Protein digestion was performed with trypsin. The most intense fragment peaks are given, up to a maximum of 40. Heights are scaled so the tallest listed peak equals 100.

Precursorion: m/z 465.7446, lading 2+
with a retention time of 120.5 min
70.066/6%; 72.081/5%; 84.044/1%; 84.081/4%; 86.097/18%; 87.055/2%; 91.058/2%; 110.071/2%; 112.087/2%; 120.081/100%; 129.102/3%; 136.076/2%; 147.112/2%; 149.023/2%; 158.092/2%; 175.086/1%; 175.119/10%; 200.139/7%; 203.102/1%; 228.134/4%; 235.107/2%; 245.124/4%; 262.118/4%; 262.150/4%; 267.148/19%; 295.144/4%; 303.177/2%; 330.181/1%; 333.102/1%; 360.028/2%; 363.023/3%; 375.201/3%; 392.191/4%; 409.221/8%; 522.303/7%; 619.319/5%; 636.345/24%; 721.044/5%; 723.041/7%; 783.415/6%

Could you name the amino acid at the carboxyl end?
Arginine, written R.

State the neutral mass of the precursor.
Multiplying (m/z − 1.00728) by 2 gives a neutral mass of 929.475 Da.

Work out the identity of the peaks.
175.12 y1 +R; 262.15 y2 +S; 409.22 y3 +F; 522.30 y4 +I; 636.35 y5 +N; 783.42 y6 +F; 295.14 b2 +FF; 158.09 y1-17; 245.12 y2-17; 392.19 y3-17; 619.32 y5-17; 267.15 a2; 200.14 int. NI-28; 228.13 int. NI; 235.11 int. FS; 262.12 int. FN; 375.20 int. FNI; 86.10 imm(L/I); 87.06 imm(N); 112.09 imm(R-17); 120.08 imm(F)

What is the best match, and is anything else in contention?
- FFNIFSR | 99%

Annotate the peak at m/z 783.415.
The peak at m/z 783.415 comes from y6, that is, the last 6 residues (FNIFSR), charge 1+.